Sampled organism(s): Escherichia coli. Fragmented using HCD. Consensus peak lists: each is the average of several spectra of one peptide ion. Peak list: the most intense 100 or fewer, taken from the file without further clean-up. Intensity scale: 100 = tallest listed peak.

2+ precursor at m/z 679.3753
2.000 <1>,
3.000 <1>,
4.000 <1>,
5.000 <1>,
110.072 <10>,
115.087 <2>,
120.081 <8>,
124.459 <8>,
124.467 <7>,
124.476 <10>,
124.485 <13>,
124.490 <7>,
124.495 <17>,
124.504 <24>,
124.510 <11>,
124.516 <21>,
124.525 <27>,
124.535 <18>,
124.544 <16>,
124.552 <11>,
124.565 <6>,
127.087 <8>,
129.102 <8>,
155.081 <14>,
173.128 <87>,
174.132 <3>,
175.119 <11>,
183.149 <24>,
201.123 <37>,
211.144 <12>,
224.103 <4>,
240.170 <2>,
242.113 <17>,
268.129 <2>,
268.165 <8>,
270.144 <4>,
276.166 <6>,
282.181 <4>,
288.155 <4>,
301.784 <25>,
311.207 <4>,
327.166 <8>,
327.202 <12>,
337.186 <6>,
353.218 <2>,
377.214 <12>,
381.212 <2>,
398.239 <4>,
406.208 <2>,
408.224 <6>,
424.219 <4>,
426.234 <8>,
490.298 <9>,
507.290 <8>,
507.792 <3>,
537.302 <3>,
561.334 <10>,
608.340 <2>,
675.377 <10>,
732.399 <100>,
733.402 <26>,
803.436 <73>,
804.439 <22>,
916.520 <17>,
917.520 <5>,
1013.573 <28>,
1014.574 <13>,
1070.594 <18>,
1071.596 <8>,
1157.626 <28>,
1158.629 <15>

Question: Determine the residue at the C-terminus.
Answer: Residue: arginine (R).

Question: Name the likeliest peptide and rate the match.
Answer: SLSGPLAGNALTTR
P(correct): 99%

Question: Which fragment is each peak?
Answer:
- 732.399: y7
- 173.128: a2
- 803.436: y8
- 201.123: b2
- 1013.573: y10
- 1157.626: y12
- 733.402: y7 M+1
- 183.149: PL-CO internal
- 804.439: y8 M+1
- 1070.594: y11
- 916.520: y9
- 242.113: SGP internal
- 1158.629: y12 M+1
- 155.081: GP internal
- 1014.574: y10 M+1
- 211.144: PL internal
- 377.214: y3
- 175.119: y1
- 561.334: y5
- 675.377: y6
- 490.298: y4
- 1071.596: y11 M+1
- 268.165: GPL internal
- 127.087: GP-CO internal
- 327.166: b4-H2O
- 507.290: y10 2+
- 276.166: y2
- 917.520: y9 M+1
- 288.155: b3
- 282.181: PLA internal
- 224.103: SGP-H2O internal
- 424.219: b5-H2O
- 270.144: b3-H2O
- 174.132: a2 M+1
- 537.302: b6-H2O
- 507.792: y10 2+ M+1
- 608.340: b7-H2O

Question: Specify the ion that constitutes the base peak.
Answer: The ion y7 gives the peak at m/z 732.399; it corresponds to the last 7 residues (GNALTTR), charge 1+.

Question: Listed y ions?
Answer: y1, y2, y3, y4, y5, y6, y7, y8, y9, y10, y11 and y12.

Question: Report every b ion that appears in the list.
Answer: b2 and b3.